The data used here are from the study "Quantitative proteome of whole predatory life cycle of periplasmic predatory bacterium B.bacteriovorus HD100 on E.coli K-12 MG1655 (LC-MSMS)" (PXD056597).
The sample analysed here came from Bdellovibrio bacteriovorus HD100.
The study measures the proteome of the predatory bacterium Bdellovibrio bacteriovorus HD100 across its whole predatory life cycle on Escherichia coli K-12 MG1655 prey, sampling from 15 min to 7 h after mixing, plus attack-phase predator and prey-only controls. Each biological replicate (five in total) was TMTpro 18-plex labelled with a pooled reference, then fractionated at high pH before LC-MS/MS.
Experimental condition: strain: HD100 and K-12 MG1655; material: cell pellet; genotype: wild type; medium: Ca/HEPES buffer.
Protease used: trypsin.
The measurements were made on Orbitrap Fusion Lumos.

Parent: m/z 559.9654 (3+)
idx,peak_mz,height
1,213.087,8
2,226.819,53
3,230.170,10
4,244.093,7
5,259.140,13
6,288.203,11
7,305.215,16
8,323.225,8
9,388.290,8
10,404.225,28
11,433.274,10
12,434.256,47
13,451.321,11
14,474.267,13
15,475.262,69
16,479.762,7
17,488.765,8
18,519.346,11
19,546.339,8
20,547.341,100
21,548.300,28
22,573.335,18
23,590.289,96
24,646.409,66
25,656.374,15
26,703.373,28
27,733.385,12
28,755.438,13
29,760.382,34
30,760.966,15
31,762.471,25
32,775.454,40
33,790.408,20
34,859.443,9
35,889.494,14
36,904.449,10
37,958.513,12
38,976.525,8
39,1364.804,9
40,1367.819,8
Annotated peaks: y2 at 288.203 | y4 at 474.267 | y5 at 573.335 | b1 at 433.274 | b2 at 548.300 | b4 at 760.382 | b5 at 859.443 | b6 at 958.513 | y6-64 at 656.374 | y7-64 at 755.438 | intact tag at 305.215
Suggested sequence: [TMTpro]-QDPDVVM[Oxidation]VGEIR 90%
PTMs: a TMTpro tag on the N-terminus and oxidation on M7
Precursor error: +0.9 ppm
Matched intensity: 19%
Protein match: Type IV pilus biogenesis protein PilB (pilB, Q6MMW4)
Protein positions: 384-395
Organism: Bdellovibrio bacteriovorus
Observed mass: 1676.874 Da
Order not shown by the fragments: P3-D4, G9-E10, I11-R12